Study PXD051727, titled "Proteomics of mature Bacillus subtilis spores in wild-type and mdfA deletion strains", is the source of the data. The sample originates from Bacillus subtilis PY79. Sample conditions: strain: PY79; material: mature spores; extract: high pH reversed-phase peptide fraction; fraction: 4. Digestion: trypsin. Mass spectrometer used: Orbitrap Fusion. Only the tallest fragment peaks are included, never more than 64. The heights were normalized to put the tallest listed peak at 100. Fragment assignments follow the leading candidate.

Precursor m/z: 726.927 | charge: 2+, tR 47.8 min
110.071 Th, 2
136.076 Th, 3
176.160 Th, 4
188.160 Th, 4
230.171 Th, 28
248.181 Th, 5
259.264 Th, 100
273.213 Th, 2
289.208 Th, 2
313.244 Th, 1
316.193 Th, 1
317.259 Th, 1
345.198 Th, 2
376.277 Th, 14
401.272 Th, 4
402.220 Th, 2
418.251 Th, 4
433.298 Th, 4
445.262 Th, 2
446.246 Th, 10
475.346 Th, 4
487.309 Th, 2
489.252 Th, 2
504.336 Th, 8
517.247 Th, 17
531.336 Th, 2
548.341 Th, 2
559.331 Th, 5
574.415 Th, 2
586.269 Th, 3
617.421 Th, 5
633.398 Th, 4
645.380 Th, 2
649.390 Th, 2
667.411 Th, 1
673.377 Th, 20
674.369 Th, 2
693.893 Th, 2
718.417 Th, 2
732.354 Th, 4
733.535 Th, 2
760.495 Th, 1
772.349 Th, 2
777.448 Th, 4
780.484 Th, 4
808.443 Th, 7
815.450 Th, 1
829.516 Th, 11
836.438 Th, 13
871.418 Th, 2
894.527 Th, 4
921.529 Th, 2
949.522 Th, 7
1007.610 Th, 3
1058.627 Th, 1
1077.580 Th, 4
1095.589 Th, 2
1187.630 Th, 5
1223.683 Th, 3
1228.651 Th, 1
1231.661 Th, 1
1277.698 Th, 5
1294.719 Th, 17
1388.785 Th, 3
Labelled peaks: 376.277: y1, 504.336: y2, 617.421: y3, 780.484: y4, 894.527: y5, 1007.610: y6, 446.246: b2, 559.331: b3, 673.377: b4, 836.438: b5, 949.522: b6, 1077.580: b7, 487.309: y2-NH3, 289.208: a1, 418.251: a2, 531.336: a3, 645.380: a4, 808.443: a5, 921.529: a6, 718.417: precursor-NH3++, 136.076: imm Y, 230.171: whole tag
Candidates, best first:
1) (tmt)-SELNYIQK(tmt) (0.99)
Modified residues: a TMT 6/10/11-plex tag on the N-terminus and a TMT 6/10/11-plex tag on K8; Elemental formula: C60[13C]8H111N13[15N]2O19; Intensity explained: 38%; Cleavages seen: 6 of 7; Precursor neutral mass: 1451.839 Da; Order not shown by the fragments: S1-E2